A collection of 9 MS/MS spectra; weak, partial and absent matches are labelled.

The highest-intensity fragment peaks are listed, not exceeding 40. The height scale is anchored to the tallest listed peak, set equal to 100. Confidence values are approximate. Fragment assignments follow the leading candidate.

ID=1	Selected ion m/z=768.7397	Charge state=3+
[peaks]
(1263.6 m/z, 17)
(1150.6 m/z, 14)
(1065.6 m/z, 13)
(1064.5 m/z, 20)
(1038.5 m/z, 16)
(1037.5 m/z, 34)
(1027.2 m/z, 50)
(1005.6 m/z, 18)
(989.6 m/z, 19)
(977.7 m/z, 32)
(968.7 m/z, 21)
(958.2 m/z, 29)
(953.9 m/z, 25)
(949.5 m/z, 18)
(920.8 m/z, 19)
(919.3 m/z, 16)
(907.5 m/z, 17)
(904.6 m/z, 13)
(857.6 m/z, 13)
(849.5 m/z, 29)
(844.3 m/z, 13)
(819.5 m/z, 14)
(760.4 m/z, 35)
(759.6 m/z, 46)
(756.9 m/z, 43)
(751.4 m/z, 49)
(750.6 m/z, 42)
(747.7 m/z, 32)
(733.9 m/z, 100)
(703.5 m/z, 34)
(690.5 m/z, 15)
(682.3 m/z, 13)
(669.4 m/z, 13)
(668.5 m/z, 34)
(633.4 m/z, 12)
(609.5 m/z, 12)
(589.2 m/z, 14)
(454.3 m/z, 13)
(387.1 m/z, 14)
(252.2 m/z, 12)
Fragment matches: y2 (252.2); y7 (703.5); y9 (907.5); y9++ (454.3); y17++ (849.5); y19++ (949.5); b11 (1064.5); b20++ (977.7); b21++ (1027.2); y10-NH3 (1005.6); b14-H2O++ (690.5); b20-H2O++ (968.7); b6-H2O or y6-NH3 (589.2); b11 13C (1065.6)
Candidate: AYTASLGETAVAFDFGPLAAVPK(+8), fairly confident

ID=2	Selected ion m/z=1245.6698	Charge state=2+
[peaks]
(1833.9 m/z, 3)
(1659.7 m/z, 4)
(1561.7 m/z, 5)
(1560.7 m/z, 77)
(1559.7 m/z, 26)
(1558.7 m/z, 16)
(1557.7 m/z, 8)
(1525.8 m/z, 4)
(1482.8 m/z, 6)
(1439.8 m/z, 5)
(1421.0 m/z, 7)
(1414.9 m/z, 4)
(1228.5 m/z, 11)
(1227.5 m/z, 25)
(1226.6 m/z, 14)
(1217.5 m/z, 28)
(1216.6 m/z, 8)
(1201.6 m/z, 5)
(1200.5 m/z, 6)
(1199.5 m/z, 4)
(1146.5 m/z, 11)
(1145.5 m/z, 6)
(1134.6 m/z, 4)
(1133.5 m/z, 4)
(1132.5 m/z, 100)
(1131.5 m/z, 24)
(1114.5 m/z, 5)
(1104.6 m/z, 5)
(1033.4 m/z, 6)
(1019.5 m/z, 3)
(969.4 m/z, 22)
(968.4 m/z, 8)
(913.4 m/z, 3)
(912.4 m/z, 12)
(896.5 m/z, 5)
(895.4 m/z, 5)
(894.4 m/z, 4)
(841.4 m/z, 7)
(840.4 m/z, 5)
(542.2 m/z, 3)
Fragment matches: y13 (1560.7); y16 (1833.9); b9-H2O (912.4); b9-H2O 13C (913.4); y13 13C (1561.7)
Candidate: EITAIESSVPC(cam)QLLESVLQELK(+4), tentative

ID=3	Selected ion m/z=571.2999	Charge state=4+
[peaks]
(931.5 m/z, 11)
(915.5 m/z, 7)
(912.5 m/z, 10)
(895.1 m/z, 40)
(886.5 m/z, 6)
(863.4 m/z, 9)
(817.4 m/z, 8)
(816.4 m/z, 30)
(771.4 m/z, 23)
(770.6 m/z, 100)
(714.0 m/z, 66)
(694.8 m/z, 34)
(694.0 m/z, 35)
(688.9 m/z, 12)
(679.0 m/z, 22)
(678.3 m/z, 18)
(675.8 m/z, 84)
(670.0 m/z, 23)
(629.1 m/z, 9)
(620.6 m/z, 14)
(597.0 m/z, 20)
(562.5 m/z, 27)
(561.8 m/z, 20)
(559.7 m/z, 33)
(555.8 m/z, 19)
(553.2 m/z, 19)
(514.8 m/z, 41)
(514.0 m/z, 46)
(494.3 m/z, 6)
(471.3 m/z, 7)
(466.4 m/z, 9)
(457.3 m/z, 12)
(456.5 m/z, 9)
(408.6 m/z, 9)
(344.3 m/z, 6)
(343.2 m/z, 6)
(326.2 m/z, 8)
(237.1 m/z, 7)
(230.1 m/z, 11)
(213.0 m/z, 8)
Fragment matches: y2 (344.3); y3 (457.3); y13++ (816.4); b7++ (456.5); b11++ (694.0); y4-H2O (553.2); b3-NH3 (343.2); b4-H2O (471.3); b10-H2O++ (620.6)
Candidate: QAC(cam)ER(+6)M(ox)IR(+6)ALELDPNLYR(+6), doubtful

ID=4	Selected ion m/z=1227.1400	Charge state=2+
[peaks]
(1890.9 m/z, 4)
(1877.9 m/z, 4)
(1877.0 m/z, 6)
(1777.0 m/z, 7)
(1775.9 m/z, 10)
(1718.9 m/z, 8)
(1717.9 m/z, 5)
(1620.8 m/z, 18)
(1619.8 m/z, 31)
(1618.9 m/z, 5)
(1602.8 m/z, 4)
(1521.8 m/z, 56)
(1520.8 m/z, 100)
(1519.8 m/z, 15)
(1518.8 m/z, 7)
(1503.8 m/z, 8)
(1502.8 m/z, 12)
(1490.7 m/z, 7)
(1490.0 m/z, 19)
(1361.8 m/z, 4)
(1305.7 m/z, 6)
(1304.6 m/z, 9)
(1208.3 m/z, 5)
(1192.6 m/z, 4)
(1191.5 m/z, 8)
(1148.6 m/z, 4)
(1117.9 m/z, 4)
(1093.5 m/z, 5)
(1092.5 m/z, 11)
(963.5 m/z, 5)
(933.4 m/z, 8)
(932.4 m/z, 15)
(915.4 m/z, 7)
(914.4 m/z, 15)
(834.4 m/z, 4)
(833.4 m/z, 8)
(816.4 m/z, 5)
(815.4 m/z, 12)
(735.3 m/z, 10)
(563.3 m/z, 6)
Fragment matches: y6 (833.4); y7 (932.4); y12 (1490.0); y13 (1618.9); b10 (1148.6); y6-H2O (815.4); y7-H2O (914.4); b14-H2O (1602.8); y6-H2O 13C (816.4); y6 13C (834.4); y7-H2O 13C (915.4); y7 13C (933.4)
Candidate: MFERLASQ(deam)ALEPM(ox)VLREFLR, tentative / M(ox)FERLASQ(deam)ALEPMVLREFLR, doubtful

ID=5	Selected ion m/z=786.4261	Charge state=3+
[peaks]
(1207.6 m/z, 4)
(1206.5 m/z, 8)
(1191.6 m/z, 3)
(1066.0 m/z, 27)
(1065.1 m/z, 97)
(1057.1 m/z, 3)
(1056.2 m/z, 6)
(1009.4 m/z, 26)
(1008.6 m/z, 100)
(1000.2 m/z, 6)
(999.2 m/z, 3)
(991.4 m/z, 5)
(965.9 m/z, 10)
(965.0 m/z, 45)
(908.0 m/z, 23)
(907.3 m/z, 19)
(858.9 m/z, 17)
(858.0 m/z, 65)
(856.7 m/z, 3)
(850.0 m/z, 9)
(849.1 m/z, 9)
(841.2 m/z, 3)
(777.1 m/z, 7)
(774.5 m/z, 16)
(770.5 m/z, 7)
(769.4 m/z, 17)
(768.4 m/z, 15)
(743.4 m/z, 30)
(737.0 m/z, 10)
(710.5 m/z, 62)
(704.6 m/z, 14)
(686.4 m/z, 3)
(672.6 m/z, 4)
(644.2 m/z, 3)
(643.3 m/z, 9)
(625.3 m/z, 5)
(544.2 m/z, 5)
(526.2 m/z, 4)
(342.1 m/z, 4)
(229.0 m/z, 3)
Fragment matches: y8 (991.4); y10 (1191.6); y13++ (737.0); y15++ (858.0); y16++ (907.3); y17++ (965.0); y18++ (1008.6); y19++ (1065.1); y19+++ (710.5); b2 (229.0); b3 (342.1); b5 (544.2); b6 (643.3); y15-H2O++ (849.1); y19-H2O++ (1056.2); y19-H2O+++ (704.6); b5-H2O (526.2); b6-H2O (625.3); y6-H2O or a7 (743.4); b6 13C (644.2)
Candidate: VELSDVQNPAISITENVLHFK(+4), fairly confident

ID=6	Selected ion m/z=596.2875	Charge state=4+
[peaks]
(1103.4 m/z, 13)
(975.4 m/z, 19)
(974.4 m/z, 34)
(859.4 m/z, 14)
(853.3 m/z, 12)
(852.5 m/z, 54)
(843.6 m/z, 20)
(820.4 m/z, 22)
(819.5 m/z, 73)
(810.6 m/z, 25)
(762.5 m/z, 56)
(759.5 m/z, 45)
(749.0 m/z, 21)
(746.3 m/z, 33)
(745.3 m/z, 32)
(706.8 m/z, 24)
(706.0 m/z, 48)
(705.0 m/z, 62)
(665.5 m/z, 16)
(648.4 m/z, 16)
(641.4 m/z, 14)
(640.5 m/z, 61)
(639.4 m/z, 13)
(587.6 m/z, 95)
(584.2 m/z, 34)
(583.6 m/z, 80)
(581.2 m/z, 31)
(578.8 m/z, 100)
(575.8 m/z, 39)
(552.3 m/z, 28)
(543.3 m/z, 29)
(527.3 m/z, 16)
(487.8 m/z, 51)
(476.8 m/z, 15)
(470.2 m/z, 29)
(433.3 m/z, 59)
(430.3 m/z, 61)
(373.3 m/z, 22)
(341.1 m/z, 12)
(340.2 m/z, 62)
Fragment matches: y4 (470.2); y6 (745.3); y6++ (373.3); y7 (859.4); y7++ (430.3); y8 (974.4); y8++ (487.8); y9 (1103.4); y9++ (552.3); y11++ (665.5); y13++ (759.5); y14++ (852.5); y18+++ (749.0); b5++ (340.2); b6++ (433.3); b7++ (476.8); b8++ (527.3); b9++ (583.6); b10++ (640.5); b11++ (705.0); b12++ (762.5); b13++ (819.5); b18+++ (746.3); y9-H2O++ (543.3); y14-H2O++ (843.6); b13-H2O++ (810.6); y8 13C (975.4)
Candidate: HEFHKWSTIIEN(deam)NFQEGHK, fairly confident

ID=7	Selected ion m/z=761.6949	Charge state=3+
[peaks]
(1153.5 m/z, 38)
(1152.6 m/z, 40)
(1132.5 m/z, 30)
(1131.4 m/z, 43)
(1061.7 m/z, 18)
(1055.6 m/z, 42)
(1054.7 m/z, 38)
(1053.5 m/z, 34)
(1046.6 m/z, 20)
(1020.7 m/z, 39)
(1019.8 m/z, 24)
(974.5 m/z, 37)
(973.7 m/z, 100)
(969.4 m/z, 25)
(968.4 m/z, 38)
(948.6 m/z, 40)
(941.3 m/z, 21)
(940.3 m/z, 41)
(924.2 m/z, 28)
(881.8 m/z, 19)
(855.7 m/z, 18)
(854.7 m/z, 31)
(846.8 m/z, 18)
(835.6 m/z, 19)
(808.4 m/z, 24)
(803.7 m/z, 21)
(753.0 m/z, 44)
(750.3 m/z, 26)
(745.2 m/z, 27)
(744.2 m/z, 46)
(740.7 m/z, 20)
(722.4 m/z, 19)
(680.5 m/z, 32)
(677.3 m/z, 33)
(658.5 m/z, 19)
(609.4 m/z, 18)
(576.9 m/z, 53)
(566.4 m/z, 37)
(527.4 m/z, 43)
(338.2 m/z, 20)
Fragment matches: y2 (338.2); y5 (680.5); y6 (808.4); y7 (968.4); y8 (1131.4); y8++ (566.4); b7 (940.3); b8 (1053.5); b8++ (527.4); b9 (1152.6); b9++ (576.9); b10++ (658.5); b14++ (924.2); b15++ (973.7); b7 13C (941.3); y7 13C (969.4); y8 13C (1132.5)
Candidate: (+26)-LHFQMEQIVYC(cam)QDQVYR, leaning

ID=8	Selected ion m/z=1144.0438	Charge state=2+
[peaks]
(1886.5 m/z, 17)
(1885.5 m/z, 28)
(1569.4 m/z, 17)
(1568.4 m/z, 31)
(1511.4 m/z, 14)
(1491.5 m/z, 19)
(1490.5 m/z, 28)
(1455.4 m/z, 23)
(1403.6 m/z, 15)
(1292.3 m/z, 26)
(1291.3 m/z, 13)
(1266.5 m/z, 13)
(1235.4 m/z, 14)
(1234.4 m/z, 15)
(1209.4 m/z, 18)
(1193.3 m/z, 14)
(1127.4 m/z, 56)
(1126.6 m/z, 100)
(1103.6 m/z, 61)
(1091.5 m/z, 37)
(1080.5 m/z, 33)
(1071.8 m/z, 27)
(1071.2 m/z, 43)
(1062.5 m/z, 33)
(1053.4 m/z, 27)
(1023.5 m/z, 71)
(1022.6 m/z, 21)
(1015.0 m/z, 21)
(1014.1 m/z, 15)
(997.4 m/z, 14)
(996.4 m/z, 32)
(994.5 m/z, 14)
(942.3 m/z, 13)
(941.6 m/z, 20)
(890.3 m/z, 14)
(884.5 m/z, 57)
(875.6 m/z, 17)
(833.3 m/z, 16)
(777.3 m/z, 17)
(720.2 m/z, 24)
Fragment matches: y6 (777.3); y7 (890.3); y8 (1053.4); y10 (1266.5); y11 (1403.6); y12 (1490.5); y15++ (941.6); b10 (1234.4); b17++ (1071.2); b7 or y14++ (884.5); b10 13C (1235.4); y12 13C (1491.5)
Candidate: LEYNYNSHNVYIMADK(cam)QK, doubtful / LEYNYNSH(cam)NVYIMADKQK, doubtful / LEYNYNSHNVYIM(cam)ADKQK, doubtful / LEYNYNSHNVYIMAD(cam)KQK, doubtful

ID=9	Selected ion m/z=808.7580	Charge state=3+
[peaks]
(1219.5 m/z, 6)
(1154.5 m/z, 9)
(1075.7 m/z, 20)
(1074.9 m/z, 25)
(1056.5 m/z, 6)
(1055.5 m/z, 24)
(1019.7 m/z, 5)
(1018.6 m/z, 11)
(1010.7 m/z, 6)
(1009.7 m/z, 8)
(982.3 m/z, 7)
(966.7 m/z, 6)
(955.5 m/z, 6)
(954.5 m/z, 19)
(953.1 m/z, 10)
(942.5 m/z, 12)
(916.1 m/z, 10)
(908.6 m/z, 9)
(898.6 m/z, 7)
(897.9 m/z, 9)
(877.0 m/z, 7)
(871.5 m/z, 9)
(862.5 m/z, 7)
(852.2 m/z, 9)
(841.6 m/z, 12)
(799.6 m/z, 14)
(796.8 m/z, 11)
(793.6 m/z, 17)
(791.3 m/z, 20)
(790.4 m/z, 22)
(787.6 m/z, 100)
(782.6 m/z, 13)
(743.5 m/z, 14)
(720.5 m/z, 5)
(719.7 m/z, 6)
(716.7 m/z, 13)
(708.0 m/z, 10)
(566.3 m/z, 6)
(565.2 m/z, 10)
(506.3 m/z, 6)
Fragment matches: y13++ (841.6); y14++ (897.9); y15++ (954.5); y16++ (1018.6); b6 (743.5); b7 (871.5); b17+++ (708.0); y16-H2O++ (1009.7)
Candidate: (cam)-AM(ox)LQLLQDKDTYSWLLKER, doubtful

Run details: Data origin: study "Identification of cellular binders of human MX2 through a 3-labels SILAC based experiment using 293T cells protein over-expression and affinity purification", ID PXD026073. Species sampled: Homo sapiens. Digestion of the proteins employed trypsin. The instrument in this experiment was LTQ Orbitrap Velos. MS2 resolution: low (0.5 m/z tolerance).